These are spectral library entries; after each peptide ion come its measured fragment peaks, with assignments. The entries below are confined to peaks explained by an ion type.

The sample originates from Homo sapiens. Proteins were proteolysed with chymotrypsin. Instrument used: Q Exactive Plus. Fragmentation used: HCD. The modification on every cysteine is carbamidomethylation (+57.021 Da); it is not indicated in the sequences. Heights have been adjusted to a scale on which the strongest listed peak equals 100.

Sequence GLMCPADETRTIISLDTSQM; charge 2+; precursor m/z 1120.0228
101.071: 25 = imm Q,
104.053: 58 = imm M,
133.043: 36 = imm C(cam),
143.118: 15 = a2,
171.112: 21 = b2,
189.086: 16 = internal TS,
201.123: 19 = internal IS,
216.097: 65 = internal SQ,
217.082: 29 = internal DT,
260.106: 64 = y2-H2O,
261.089: 52 = y2-NH3,
278.116: 67 = y2,
292.078: 31 = internal MC,
302.152: 63 = b3,
316.150: 13 = internal SLD,
317.145: 13 = internal TSQ,
348.121: 30 = y3-NH3,
365.148: 28 = y3,
417.198: 26 = internal SLDT,
432.171: 16 = internal DTSQ,
434.186: 18 = a4,
462.183: 28 = b4,
466.196: 17 = y4,
563.209: 11 = y5-H2O,
581.220: 13 = y5,
694.300: 11 = y6,
781.339: 18 = y7,
894.415: 11 = y8,
1131.493: 12 = b10,
1232.539: 13 = b11,
1317.626: 17 = a12,
1345.626: 38 = b12,
1365.711: 13 = y12,
1430.704: 26 = a13,
1458.708: 100 = b13,
1545.744: 20 = b14,
1658.819: 26 = b15,
1773.850: 32 = b16,
1777.858: 67 = y16,
1874.906: 11 = b17
Confidence: 0.99

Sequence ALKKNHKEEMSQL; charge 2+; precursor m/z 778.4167
101.072: 5 = imm Q,
157.134: 20 = a2,
185.129: 6 = b2,
216.098: 30 = internal SQ,
242.150: 24 = y2-H2O,
242.187: 5 = internal LK,
243.133: 19 = y2-NH3,
257.197: 9 = internal KK,
260.160: 19 = y2,
330.166: 11 = y3-NH3,
347.140: 5 = internal MSQ,
347.194: 15 = y3,
441.319: 11 = b4,
478.236: 5 = y4,
537.352: 6 = b5-H2O,
539.807: 5 = b9^2,
555.362: 11 = b5,
605.325: 32 = b10^2,
622.306: 7 = y10^2,
639.837: 7 = b11-H2O^2,
640.334: 8 = b11-NH3^2,
648.840: 33 = b11^2,
677.349: 6 = y11-H2O^2,
677.842: 13 = y11-NH3^2,
686.356: 32 = y11^2,
692.420: 26 = b6,
703.864: 24 = b12-H2O^2,
704.358: 38 = b12-NH3^2,
712.868: 100 = b12^2,
769.415: 36 = p-H2O^2,
769.905: 82 = p-NH3^2,
820.517: 16 = b7,
864.414: 19 = y7,
931.548: 5 = b8-H2O,
949.559: 10 = b8,
1001.472: 18 = y8,
1078.596: 15 = b9,
1098.482: 5 = y9-NH3,
1115.513: 22 = y9,
1209.636: 25 = b10,
1225.594: 5 = y10-H2O,
1243.609: 25 = y10,
1278.658: 6 = b11-H2O,
1296.671: 20 = b11,
1371.702: 6 = y11
Confidence: 0.99

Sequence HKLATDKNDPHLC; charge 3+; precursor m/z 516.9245
110.071: 100 = imm H,
133.043: 11 = imm C(cam),
179.048: 39 = y1,
207.124: 6 = internal PH-CO,
235.119: 54 = internal PH,
248.151: 8 = b2-H2O,
251.150: 6 = internal HL,
266.161: 24 = b2,
292.132: 31 = y2,
348.203: 10 = internal PHL,
361.234: 7 = b3-H2O,
379.246: 8 = b3,
388.723: 6 = b7-H2O^2,
397.729: 8 = b7^2,
429.191: 13 = y3,
442.207: 5 = y7^2,
473.199: 4 = internal DKND,
503.754: 10 = b9-NH3^2,
510.919: 7 = p-H2O^3,
511.251: 11 = p-NH3^3,
512.264: 52 = b9^2,
526.243: 80 = y4,
560.792: 4 = b10^2,
620.810: 5 = b11-NH3^2,
629.321: 14 = b11^2,
666.356: 11 = b6,
706.352: 6 = y12^2,
755.308: 8 = y6
Confidence: 0.99

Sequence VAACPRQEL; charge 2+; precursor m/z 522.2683
101.071: 5 = imm Q,
102.055: 4 = imm E,
115.087: 6 = internal AA-CO,
132.102: 6 = y1,
133.043: 19 = imm C(cam),
143.082: 3 = internal AA,
143.118: 52 = a2,
171.113: 65 = b2,
204.080: 7 = internal AC-CO,
232.075: 13 = internal AC,
242.149: 15 = b3,
243.133: 6 = y2-H2O,
254.161: 4 = internal PR,
303.112: 6 = internal AAC,
321.682: 3 = y5^2,
392.693: 3 = y6-H2O^2,
401.698: 8 = y6^2,
511.263: 5 = internal PRQE,
545.306: 2 = y4,
625.330: 7 = y5-NH3,
642.356: 100 = y5,
655.340: 3 = b6,
784.384: 3 = y6-H2O,
802.385: 32 = y6,
855.408: 3 = y7-H2O,
873.423: 91 = y7,
912.437: 4 = b8,
944.460: 43 = y8
Confidence: 0.99